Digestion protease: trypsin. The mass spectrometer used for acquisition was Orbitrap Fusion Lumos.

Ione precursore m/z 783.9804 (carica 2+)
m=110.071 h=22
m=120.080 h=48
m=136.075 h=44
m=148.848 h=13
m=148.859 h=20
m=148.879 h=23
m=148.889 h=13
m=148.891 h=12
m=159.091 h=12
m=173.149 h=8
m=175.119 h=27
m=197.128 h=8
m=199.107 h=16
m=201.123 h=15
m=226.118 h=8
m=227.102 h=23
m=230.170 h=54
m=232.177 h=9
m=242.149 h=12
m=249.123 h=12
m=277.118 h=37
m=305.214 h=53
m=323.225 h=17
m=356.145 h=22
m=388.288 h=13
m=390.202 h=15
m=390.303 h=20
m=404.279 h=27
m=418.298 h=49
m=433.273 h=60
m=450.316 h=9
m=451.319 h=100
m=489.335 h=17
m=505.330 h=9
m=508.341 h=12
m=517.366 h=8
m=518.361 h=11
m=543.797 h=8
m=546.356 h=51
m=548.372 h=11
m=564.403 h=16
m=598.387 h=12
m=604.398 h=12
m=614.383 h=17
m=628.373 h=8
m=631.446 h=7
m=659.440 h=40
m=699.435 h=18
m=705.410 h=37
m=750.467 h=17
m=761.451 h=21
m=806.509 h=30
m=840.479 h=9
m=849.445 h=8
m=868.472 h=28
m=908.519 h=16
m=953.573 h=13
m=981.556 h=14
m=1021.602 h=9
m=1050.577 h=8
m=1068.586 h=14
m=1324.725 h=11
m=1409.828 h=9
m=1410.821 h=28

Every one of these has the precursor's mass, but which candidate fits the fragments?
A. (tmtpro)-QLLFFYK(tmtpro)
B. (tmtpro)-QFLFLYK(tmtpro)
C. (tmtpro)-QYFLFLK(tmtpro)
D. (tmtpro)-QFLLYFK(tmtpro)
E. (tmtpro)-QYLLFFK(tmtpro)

(tmtpro)-QLLFFYK(tmtpro), labeled A.

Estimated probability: 99%
Explained peaks:
- imm(F), 120.080
- imm(Y), 136.075
- cleaved tag, 305.214
- b(1), 433.273
- y(1), 451.319
- a(2), 518.361
- b(2), 546.356
- y(2), 614.383
- a(3), 631.446
- b(3), 659.440
- y(3), 761.451
- b(4), 806.509
- y(4), 908.519
- b(5), 953.573
- y(5), 1021.602
Looks chimeric with: (tmtpro)-LASEYLSPEEMVTFK(tmtpro) (3+), giving b(2) 489.335, y(2) 598.387, y(3) 699.435, b(4) 705.410, b(5) 868.472, b(6) 981.556, b(7) 1068.586